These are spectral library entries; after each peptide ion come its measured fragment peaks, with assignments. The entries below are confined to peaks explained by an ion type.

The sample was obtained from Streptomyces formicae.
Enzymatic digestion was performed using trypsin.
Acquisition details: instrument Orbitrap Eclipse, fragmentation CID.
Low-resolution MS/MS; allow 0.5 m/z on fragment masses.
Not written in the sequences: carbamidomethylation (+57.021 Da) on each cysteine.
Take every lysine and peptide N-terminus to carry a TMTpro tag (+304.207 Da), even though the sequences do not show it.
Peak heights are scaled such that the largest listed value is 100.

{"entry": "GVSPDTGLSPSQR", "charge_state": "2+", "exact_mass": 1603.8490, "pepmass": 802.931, "moz": [362.2, 433.3, 461.3, 470.2, 487.2, 548.3, 574.3, 744.4, 760.4, 761.5, 793.9, 845.5, 846.4, 1031.6, 1057.5, 1058.5, 1100.5, 1118.7, 1144.6, 1145.6, 1243.6, 1430.7], "abundance": [13, 8, 17, 6, 10, 24, 8, 6, 80, 5, 22, 100, 12, 19, 35, 6, 7, 24, 40, 5, 11, 7], "ion": ["b1", "a2", "b2", "y4-NH3", "y4", "b3", "y5", "y7", "b5", "b5 isotope", "precursor-H2O++", "y8", "y8 isotope", "b8", "y10", "y10 isotope", "b9-H2O", "b9", "y11", "y11 isotope", "y12", "b12"]}
Probability correct: 0.99

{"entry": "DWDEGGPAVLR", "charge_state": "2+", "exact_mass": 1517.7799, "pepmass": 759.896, "moz": [420.3, 555.2, 669.4, 721.3, 750.9, 780.3, 798.5, 799.4, 850.3, 913.5, 964.4, 1099.5, 1132.5, 1231.6, 1344.6], "abundance": [40, 7, 40, 84, 30, 8, 100, 13, 30, 7, 14, 73, 12, 18, 29], "ion": ["b1", "y5", "y7", "b3", "precursor-H2O++", "y8-H2O", "y8", "y8 isotope", "b4", "y9", "b6", "y10", "b8", "b9", "b10"]}
Probability correct: 0.99

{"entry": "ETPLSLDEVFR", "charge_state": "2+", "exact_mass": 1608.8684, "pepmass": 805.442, "moz": [421.3, 434.3, 535.3, 550.3, 745.5, 796.5, 832.4, 865.4, 945.6, 1060.6, 1061.5, 1075.6, 1076.5, 1176.6, 1189.7, 1288.7, 1435.8], "abundance": [20, 49, 48, 100, 25, 43, 13, 15, 12, 100, 14, 77, 12, 80, 42, 22, 24], "ion": ["y3", "b1", "b2", "y4", "b4", "precursor-H2O++", "b5", "y7", "b6", "b7", "b7 isotope", "y9", "y9 isotope", "y10", "b8", "b9", "b10"]}
Probability correct: 0.99